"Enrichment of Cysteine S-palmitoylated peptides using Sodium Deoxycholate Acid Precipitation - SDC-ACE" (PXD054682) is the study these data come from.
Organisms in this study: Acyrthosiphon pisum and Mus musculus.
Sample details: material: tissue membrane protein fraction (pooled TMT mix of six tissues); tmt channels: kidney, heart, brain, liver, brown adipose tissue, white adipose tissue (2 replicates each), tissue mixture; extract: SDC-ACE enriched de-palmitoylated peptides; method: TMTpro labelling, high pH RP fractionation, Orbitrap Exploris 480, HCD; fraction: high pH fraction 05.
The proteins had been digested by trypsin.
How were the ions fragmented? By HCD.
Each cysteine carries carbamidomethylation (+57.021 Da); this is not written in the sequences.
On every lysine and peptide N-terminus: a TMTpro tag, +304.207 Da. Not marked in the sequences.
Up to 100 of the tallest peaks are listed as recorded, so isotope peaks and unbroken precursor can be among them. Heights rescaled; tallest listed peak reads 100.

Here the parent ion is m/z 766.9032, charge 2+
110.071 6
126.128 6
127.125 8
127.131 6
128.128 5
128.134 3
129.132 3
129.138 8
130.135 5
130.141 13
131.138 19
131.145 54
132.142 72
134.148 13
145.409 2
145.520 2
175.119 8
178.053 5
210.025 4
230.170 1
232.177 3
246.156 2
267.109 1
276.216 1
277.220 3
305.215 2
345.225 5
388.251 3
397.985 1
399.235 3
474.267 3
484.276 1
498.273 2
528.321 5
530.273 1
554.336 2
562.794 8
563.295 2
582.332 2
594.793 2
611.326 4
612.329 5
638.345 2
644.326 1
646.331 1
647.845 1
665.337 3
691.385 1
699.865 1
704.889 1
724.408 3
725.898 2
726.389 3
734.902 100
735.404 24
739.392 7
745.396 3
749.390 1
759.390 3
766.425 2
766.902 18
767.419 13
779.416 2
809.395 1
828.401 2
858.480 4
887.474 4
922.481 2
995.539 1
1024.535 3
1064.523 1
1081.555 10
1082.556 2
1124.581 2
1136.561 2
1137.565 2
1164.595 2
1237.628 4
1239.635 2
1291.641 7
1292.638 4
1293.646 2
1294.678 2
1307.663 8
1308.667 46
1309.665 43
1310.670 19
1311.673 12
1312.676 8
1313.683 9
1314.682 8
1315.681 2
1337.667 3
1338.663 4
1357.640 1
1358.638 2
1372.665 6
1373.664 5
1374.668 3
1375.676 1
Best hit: M(ox)GHYLHEVAR
How sure: confident
Next best: n/a
PTMs: oxidation on M1
Precursor mass error: +1.8 ppm
Share of listed intensity explained: 58%
Cleavages seen: 9 of 9
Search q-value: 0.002
Species: Mus musculus
Observed mass: 1531.792 Da
Cleavage: one end was not made by the enzyme
Residues whose order the peaks leave open: none
Matched peaks: 110.071: immonium H | 126.128: reporter ion | 127.125: reporter ion | 127.131: reporter ion | 128.128: reporter ion | 128.134: reporter ion | 129.132: reporter ion | 129.138: reporter ion | 130.135: reporter ion | 130.141: reporter ion | 131.138: reporter ion | 131.145: reporter ion | 132.142: reporter ion | 134.148: reporter ion | 175.119: y1 | 246.156: y2 | 305.215: tag ion | 345.225: y3 | 474.267: y4 | 530.273: b6^2 | 582.332: b3-CH4SO | 594.793: b7^2 | 611.326: y5 | 644.326: b8^2 | 646.331: b3 | 724.408: y6 | 734.902: precursor-CH4SO^2 | 735.404: precursor-CH4SO^2 isotope | 745.396: b4-CH4SO | 766.902: precursor^2 | 809.395: b4 | 858.480: b5-CH4SO | 887.474: y7 | 922.481: b5 | 995.539: b6-CH4SO | 1024.535: y8 | 1064.523: y9-NH3 | 1081.555: y9 | 1082.556: y9 isotope | 1124.581: b7-CH4SO